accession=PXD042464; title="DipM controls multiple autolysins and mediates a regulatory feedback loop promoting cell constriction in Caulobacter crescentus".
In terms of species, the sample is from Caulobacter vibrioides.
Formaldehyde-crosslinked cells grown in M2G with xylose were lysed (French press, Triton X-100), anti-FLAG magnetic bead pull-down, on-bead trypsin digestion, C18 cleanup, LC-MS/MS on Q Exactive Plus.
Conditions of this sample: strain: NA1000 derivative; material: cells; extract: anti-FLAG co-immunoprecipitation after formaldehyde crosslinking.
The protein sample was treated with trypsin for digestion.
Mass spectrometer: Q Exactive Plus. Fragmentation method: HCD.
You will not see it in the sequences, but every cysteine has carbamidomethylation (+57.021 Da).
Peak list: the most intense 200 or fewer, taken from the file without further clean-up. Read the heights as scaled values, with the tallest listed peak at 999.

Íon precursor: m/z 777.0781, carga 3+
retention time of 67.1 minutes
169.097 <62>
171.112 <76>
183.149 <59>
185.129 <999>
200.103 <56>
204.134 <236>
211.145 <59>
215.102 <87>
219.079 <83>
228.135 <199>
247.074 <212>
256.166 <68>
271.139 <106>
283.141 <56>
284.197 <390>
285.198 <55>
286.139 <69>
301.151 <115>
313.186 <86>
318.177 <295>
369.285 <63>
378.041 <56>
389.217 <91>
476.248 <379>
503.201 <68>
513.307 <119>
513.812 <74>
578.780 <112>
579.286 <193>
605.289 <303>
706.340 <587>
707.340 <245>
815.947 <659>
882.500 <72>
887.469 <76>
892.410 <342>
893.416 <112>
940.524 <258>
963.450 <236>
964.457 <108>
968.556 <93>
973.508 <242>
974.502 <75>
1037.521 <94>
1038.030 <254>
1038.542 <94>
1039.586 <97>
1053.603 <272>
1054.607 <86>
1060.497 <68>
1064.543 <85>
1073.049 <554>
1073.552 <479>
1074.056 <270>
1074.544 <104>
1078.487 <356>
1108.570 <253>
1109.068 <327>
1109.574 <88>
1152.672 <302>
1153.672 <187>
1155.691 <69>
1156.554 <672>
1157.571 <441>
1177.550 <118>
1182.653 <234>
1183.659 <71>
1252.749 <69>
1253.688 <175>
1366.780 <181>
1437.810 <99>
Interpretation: IAAGATALRDLVVDAWTESANGK (prob. 99%)
Modified residues: none | Chemical formula: C101H165N29O34 | Mass error: +2.2 ppm | Matched intensity: 63% | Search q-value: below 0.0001 | Protein's organism: Caulobacter vibrioides | Stretches of unproven order: T6-A7, L8-D10, G22-K23
Peaks accounted for:
* 185.13 = b2
* 200.10 = internal AAG
* 204.13 = y2
* 215.10 = internal VD
* 256.17 = b3
* 271.14 = internal AAGA
* 286.14 = internal VDA
* 301.15 = y3-NH3
* 313.19 = b4
* 318.18 = y3
* 389.22 = y4
* 476.25 = y5
* 605.29 = y6
* 706.34 = y7
* 707.34 = y7 M+1
* 887.47 = y16++
* 892.41 = y8
* 893.42 = y8 M+1
* 940.52 = b10
* 963.45 = y9
* 964.46 = y9 M+1
* 973.51 = y18++
* 1037.52 = y20++
* 1053.60 = b11
* 1054.61 = b11 M+1
* 1064.54 = y21-NH3++
* 1073.05 = y21++
* 1073.55 = y21++ M+1
* 1074.06 = y21++ M+2
* 1078.49 = y10
* 1108.57 = y22++
* 1109.07 = y22++ M+1
* 1109.57 = y22++ M+2
* 1152.67 = b12
* 1153.67 = b12 M+1
* 1177.55 = y11
* 1366.78 = b14
* 1437.81 = b15